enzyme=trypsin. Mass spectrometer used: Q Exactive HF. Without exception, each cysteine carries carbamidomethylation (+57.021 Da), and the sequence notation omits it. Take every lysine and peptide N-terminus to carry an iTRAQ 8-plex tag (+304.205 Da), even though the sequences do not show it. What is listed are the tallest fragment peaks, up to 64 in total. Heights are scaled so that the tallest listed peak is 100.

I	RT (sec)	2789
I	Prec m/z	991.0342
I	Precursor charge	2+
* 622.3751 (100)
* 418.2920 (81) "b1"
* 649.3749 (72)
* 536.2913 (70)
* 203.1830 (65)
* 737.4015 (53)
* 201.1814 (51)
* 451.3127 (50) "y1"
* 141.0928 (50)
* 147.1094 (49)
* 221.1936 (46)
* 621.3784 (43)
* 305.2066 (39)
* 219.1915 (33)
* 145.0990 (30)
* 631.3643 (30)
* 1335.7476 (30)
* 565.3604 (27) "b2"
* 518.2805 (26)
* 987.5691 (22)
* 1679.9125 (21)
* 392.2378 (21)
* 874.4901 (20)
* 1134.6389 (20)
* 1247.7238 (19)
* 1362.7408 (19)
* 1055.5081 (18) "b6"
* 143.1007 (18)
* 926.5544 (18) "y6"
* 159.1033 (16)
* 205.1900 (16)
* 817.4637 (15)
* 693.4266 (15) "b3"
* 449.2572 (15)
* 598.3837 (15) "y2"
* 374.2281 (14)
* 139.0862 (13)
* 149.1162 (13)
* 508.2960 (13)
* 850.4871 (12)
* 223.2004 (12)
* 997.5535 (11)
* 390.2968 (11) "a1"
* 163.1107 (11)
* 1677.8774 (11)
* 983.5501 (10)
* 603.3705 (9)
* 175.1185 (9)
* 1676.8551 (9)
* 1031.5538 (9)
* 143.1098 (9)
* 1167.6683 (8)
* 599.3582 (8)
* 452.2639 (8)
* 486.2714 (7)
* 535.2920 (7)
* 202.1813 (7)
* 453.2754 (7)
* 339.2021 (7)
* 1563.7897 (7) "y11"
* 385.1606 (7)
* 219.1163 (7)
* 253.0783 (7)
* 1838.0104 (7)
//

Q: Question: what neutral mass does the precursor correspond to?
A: A neutral mass of 1980.054 Da follows from (m/z − 1.00728) × 2.

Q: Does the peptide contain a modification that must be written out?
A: Yes. On the peptide: deamidation on N6.

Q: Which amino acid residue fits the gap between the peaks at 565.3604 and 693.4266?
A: That is a gap of 128.0662, so it matches glutamine (Q) (residue mass 128.0586).

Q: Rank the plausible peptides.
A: LFQCSN[Deamidated]ATGVFK, probability 0.98